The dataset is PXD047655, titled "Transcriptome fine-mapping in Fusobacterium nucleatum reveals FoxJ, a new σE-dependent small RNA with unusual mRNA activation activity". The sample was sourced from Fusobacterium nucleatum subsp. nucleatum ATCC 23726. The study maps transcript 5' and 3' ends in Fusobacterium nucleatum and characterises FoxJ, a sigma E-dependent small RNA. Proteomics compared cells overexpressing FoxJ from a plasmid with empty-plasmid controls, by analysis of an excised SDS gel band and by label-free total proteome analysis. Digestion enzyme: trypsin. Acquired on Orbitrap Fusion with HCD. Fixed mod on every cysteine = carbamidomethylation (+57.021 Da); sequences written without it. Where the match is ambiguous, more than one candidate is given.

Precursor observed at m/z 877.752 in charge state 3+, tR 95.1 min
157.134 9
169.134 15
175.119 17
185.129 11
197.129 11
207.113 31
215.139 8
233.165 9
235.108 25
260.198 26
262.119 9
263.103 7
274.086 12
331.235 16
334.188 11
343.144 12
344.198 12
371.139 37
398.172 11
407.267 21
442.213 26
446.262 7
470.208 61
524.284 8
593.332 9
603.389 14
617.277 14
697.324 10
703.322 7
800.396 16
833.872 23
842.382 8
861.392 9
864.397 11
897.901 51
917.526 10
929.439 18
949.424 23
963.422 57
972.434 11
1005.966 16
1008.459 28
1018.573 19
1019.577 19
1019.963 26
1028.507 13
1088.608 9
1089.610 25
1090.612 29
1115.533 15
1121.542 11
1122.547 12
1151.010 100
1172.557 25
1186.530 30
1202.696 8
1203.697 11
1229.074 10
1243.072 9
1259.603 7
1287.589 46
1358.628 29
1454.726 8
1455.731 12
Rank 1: IEDTDRNRYTEGSEQMIFDALK
P(correct): 0.90
Elemental formula: C111H175N31O41S; Theoretical neutral mass: 2630.2282 Da; Matched intensity: 30%; Cleavages seen: 9 of 21; Protein's organism: Fusobacterium nucleatum; Order taken from the database: I1-E11, G12-E14
Ion assignments:
157.134 9 unknown
169.134 15 unknown
175.119 17 unknown
185.129 11 unknown
197.129 11 unknown
207.113 31 unknown
215.139 8 a2
233.165 9 unknown
235.108 25 unknown
260.198 26 y2
262.119 9 unknown
263.103 7 unknown
274.086 12 unknown
331.235 16 y3
334.188 11 unknown
343.144 12 unknown
344.198 12 unknown
371.139 37 unknown
398.172 11 unknown
407.267 21 unknown
442.213 26 unknown
446.262 7 y4
470.208 61 unknown
524.284 8 unknown
593.332 9 y5
603.389 14 unknown
617.277 14 unknown
697.324 10 b11++
703.322 7 unknown
800.396 16 unknown
833.872 23 b14++
842.382 8 unknown
861.392 9 unknown
864.397 11 unknown
897.901 51 b15++
917.526 10 unknown
929.439 18 unknown
949.424 23 unknown
963.422 57 b16++
972.434 11 unknown
1005.966 16 unknown
1008.459 28 unknown
1018.573 19 unknown
1019.577 19 unknown
1019.963 26 b17++
1028.507 13 unknown
1088.608 9 unknown
1089.610 25 unknown
1090.612 29 unknown
1115.533 15 unknown
1121.542 11 unknown
1122.547 12 unknown
1151.010 100 b19++
1172.557 25 unknown
1186.530 30 b20++
1202.696 8 unknown
1203.697 11 unknown
1229.074 10 unknown
1243.072 9 b21++
1259.603 7 unknown
1287.589 46 unknown
1358.628 29 unknown
1454.726 8 unknown
1455.731 12 unknown
Probable co-eluting peptide: AIIPVHIFGTPANMDR, charge 2, m/z 876.47; its peaks: y1 175.119, b2 185.129, y6 703.322, y8 861.392, y9 1008.459, y10 1121.542, y13 1454.726